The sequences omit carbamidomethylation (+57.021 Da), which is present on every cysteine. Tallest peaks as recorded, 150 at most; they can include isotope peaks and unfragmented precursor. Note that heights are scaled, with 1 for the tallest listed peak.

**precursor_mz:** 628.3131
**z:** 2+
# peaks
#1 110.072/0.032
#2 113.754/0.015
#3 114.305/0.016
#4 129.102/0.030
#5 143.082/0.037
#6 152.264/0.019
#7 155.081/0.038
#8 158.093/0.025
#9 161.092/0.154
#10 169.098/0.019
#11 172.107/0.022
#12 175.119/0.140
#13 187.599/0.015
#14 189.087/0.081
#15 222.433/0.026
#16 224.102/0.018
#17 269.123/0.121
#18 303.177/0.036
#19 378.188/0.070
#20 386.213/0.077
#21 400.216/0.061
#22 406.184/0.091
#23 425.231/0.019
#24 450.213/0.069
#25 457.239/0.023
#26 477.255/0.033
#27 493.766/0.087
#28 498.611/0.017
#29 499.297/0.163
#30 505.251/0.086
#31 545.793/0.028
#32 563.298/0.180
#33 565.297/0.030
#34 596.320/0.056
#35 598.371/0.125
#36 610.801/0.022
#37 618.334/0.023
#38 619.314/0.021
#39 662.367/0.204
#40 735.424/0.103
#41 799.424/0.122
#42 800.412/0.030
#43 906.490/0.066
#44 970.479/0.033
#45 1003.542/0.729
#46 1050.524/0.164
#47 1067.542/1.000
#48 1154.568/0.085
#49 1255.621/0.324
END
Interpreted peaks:
y1: 175.119
y3: 303.177
y4: 450.213
y5: 563.298
y6: 662.367
y7: 799.424
y7++: 400.216
y8++: 457.239
y9: 970.479
y10: 1067.542
y11: 1154.568
b2: 189.087
y1-NH3: 158.093
y4-CH4SO: 386.213
y5-CH4SO: 499.297
y6-CH4SO: 598.371
y7-CH4SO: 735.424
y9-CH4SO: 906.490
y10-CH4SO: 1003.542
y10-NH3: 1050.524
a2: 161.092
parent-CH4SO++: 596.320
parent-H2O++: 619.314
parent: 1255.621
internal PG: 155.081
internal PGN: 269.123
internal PGNH: 406.184
internal PGNHV: 505.251
internal PGNHVI: 618.334
imm(H): 110.072
Rank 1: TSPGNHVIM(+15.99)GAR, 0.99
Elemental formula: C51H86N18O17S | Theoretical neutral mass: 1254.6139 Da | Error: -1.8 ppm | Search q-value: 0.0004 | Source protein: Short chain dehydrogenase (BJF96_g10302, A0AA45AH17) | Position in protein: 28-39 | Order not shown by the fragments: G10-A11

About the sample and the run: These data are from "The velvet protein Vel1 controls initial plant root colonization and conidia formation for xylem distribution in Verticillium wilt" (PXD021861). The sample was sourced from Verticillium dahliae JR2. Conditions of this sample: strain: JR2; material: mycelium; medium: potato dextrose medium; time: 72 h growth; extract: GFP-Trap affinity pull-down. The sample was digested using trypsin. Data were collected on Q Exactive HF. Processing: isotope clusters collapsed and converted to charge 1; other peaks left as measured.